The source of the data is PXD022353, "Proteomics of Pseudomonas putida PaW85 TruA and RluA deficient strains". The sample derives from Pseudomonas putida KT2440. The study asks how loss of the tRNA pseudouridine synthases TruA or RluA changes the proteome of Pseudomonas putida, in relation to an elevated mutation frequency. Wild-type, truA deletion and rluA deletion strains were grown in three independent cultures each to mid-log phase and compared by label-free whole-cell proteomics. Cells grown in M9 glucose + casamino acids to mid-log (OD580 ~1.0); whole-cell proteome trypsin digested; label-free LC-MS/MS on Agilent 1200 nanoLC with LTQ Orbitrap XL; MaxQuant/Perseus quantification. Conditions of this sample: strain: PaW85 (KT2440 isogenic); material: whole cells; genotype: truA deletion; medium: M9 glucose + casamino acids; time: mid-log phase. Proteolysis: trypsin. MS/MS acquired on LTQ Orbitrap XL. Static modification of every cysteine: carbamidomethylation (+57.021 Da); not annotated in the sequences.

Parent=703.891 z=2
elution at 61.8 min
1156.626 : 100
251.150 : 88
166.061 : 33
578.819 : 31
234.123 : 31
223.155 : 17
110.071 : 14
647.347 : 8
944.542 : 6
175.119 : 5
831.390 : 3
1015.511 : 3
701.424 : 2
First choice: LHPDKDQATLLR
Reliability: 0.90
Other contenders: none
Elemental formula: C61H103N19O19
Calculated mass: 1405.7678 Da
Matched intensity: 79%
Bonds covered: 5 of 11
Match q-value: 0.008
Neutral mass: 1405.767 Da
Order not fixed by the main ion series: P3-D4, K5-D6, Q7-L11
Fragment assignments: 175.119: y1; 701.424: y6; 944.542: y8; 1156.626: y10; 578.819: y10++; 647.347: y11++; 251.150: b2; 223.155: a2; 110.071: imm. H